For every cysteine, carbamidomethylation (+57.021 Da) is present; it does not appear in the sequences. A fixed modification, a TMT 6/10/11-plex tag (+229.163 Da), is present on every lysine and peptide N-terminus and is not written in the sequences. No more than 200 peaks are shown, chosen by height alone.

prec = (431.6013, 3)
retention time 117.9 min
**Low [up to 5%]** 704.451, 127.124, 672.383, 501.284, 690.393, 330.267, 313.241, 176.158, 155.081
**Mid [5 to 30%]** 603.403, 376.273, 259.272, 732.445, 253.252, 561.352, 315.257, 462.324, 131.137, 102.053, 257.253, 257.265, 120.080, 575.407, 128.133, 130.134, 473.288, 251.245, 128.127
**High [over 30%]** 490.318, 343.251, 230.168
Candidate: LFIEANK
Probability: 0.95
Mods: only the fixed ones
Formula: C55[13C]8H103N11[15N]2O15
Calculated mass: 1291.7906 Da
Intensity explained: 84%
Backbone bonds with an ion: 5 of 6
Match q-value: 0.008
Protein match: Uncharacterized protein (MGAL_10B013252, A0A8B6GPB5)
Neutral mass: 1291.782 Da
Order not fixed by the main ion series: A5-N6
Peak identities:
* 490.318 = b2
* 343.251 = b1
* 230.168 = whole tag
* 603.403 = b3
* 376.273 = y1
* 732.445 = b4
* 561.352 = y3
* 315.257 = a1
* 462.324 = a2
* 131.137 = reporter ion
* 102.053 = imm E
* 120.080 = imm F
* 575.407 = a3
* 128.133 = reporter ion
* 130.134 = reporter ion
* 473.288 = y2-17
* 128.127 = reporter ion
* 704.451 = a4
* 127.124 = reporter ion
* 672.383 = y4-18
* 690.393 = y4

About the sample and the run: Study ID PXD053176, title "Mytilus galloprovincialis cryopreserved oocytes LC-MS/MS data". Biological source: Mytilus galloprovincialis. The sample: material: oocytes; multiplexed conditions: seawater control, DMSO 1.5 M, ethylene glycol 1.5 M, each cryoprotectant with flash freezing or monitored slow freezing; fraction: 7. The digestion used trypsin. Spectrometer: LTQ Orbitrap Elite.